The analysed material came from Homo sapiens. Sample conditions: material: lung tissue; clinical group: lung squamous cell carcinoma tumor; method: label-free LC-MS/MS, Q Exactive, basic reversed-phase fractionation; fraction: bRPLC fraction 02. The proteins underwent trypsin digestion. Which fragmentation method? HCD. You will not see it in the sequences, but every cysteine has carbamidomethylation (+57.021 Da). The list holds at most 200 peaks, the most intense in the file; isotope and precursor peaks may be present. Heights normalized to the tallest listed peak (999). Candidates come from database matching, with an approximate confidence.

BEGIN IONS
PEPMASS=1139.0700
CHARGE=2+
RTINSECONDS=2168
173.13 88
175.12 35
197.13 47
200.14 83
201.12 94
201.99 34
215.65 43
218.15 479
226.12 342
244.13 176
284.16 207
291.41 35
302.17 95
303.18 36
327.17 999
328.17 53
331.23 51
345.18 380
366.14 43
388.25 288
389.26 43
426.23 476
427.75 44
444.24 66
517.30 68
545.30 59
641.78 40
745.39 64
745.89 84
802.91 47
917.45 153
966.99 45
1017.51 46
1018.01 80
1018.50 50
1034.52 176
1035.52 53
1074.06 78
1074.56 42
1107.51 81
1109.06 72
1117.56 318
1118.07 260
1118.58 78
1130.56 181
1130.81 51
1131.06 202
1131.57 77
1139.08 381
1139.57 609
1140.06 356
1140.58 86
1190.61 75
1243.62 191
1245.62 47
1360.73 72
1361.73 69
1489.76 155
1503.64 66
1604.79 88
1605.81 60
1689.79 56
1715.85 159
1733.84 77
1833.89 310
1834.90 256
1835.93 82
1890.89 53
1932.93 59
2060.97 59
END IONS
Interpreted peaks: 200.14 [y2-H2O], 201.12 [y2-NH3], 218.15 [y2], 226.12 [b2-H2O], 244.13 [b2], 284.16 [int. TVT-H2O], 302.17 [int. TVT], 303.18 [int. TVT M+1], 327.17 [b3-H2O], 328.17 [b3-H2O M+1], 331.23 [y3], 345.18 [b3], 388.25 [y4], 389.26 [y4 M+1], 426.23 [b4-H2O], 444.24 [b4], 517.30 [y5], 545.30 [b5], 745.39 [y14(2+)], 745.89 [y14(2+) M+1], 802.91 [y15(2+)], 917.45 [y17(2+)], 966.99 [y18(2+)], 1017.51 [y19(2+)], 1018.01 [y19(2+) M+1], 1034.52 [y10], 1035.52 [y10 M+1], 1074.06 [y20(2+)], 1074.56 [y20(2+) M+1], 1130.56 [precursor-NH3(2+)], 1131.06 [precursor-NH3(2+) M+1], 1131.57 [precursor-NH3(2+) M+2], 1190.61 [y11], 1243.62 [b11], 1360.73 [y13], 1361.73 [y13 M+1], 1489.76 [y14], 1604.79 [y15], 1715.85 [y16-NH3], 1833.89 [y17], 1834.90 [y17 M+1], 1932.93 [y18]
Call: (carb)-SITVTQDEGIRPSTTMEGLAK, near certain
Modified residues: carbamylation on the N-terminus; Monoisotopic mass: 2276.1318 Da; Error: -2.8 ppm; Bonds covered: 14 of 20; Residues whose order the peaks leave open: G9-I10, P12-M16, A20-K21